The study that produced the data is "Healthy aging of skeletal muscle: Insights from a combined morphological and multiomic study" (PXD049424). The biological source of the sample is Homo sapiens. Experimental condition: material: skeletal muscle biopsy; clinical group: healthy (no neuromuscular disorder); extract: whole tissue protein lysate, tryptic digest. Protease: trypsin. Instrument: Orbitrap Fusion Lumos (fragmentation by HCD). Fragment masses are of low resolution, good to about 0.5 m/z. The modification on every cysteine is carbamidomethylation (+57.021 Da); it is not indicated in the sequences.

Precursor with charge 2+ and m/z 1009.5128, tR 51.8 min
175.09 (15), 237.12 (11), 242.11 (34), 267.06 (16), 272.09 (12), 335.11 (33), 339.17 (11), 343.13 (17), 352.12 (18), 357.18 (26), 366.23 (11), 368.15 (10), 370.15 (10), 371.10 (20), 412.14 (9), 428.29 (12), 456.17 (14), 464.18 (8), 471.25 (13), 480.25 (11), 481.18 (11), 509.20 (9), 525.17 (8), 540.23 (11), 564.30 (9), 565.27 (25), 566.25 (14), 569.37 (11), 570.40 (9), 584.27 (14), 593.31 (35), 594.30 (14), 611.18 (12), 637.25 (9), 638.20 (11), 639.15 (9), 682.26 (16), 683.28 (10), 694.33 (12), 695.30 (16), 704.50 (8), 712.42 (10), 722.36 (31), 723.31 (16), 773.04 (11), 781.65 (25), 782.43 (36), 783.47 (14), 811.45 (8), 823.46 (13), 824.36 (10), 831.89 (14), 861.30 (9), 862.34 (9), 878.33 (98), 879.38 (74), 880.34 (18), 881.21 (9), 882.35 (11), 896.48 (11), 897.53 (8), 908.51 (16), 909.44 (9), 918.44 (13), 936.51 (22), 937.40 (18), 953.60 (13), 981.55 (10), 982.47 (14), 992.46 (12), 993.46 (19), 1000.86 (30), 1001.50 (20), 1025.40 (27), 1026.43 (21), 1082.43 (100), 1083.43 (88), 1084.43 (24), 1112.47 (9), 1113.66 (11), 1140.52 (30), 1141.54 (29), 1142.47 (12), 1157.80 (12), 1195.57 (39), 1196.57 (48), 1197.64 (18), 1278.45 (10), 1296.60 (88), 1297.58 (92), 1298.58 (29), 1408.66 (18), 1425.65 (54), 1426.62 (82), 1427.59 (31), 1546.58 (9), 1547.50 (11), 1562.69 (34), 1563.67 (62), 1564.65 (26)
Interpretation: LKDVHETLGFPVAFECR
Reliability: 0.99
Modified residues: only the fixed ones; Precursor error: +0.9 ppm; Backbone bonds with an ion: 14 of 16; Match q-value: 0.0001; Protein match: Titin (TTN, Q8WZ42); Position in protein: 8049-8065; Taxon: Homo sapiens; Measured neutral mass: 2017.011 Da
Peak labels: y1 = 175.09, y2 = 335.11, y3 = 464.18, y4 = 611.18, y5 = 682.26, y7 = 878.33, y8 = 1025.40, y9 = 1082.43, y10 = 1195.57, y11 = 1296.60, y12 = 1425.65, y13 = 1562.69, b2 = 242.11, b3 = 357.18, b4 = 456.17, b5 = 593.31, b6 = 722.36, b7 = 823.46, b8 = 936.51, b9 = 993.46, b10 = 1140.52, y7-NH3 = 861.30, y12-NH3 = 1408.66, b3-H2O = 339.17, b8-H2O = 918.44, a4 = 428.29, a5 = 565.27, a6 = 694.33, a8 = 908.51, b5 M+1 = 594.30, b6 M+1 = 723.31, y8 M+1 = 1026.43